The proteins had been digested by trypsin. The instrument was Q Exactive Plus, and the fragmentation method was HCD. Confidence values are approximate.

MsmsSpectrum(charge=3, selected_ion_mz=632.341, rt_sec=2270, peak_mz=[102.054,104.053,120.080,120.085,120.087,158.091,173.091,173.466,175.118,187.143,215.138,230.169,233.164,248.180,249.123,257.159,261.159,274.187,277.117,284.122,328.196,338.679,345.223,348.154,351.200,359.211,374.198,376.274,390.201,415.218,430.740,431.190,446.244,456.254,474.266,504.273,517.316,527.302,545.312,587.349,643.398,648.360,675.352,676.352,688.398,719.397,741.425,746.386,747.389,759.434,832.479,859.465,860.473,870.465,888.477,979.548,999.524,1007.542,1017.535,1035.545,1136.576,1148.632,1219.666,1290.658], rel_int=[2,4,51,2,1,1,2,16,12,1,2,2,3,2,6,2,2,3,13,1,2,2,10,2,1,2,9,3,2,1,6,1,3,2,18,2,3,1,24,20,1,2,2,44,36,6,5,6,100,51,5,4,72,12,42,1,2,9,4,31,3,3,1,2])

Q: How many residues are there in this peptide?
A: 15 residues in total.

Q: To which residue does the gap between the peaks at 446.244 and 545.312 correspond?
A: The separation is 99.068, consistent with valine (V) at residue mass 99.068.

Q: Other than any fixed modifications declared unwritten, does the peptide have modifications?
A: Yes, this peptide has a TMT 6/10/11-plex tag on the N-terminus.

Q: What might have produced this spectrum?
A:
1. (tmt)-ESVMALFEATLEAVR (0.99)

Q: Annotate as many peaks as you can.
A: immonium E (102.05); immonium M (104.05); immonium F (120.08); y1-NH3 (158.09); AT internal (173.09); y1 (175.12); TL-CO internal (187.14); TL internal (215.14); cleaved tag (230.17); LF-CO internal (233.16); FE-CO internal (249.12); y2-NH3 (257.16); LF internal (261.16); y2 (274.19); FE internal (277.12); y3-NH3 (328.20); y3 (345.22); FEA internal (348.15); b1 (359.21); LFE internal (390.20); EATL internal (415.22); b2 (446.24); y4-H2O (456.25); y4 (474.27); a3 (517.32); b3-H2O (527.30); b3 (545.31); y5 (587.35); a4 (648.36); b4 (676.35); y6 (688.40); a5 (719.40); y7-H2O (741.43); b5 (747.39); y7 (759.43); a6 (832.48); b6 (860.47); y8-H2O (870.47); y8 (888.48); a7 (979.55); b7 (1007.54); y9-H2O (1017.54); y9 (1035.55); b8 (1136.58); y10 (1148.63); y11 (1219.67); b10-H2O (1290.66)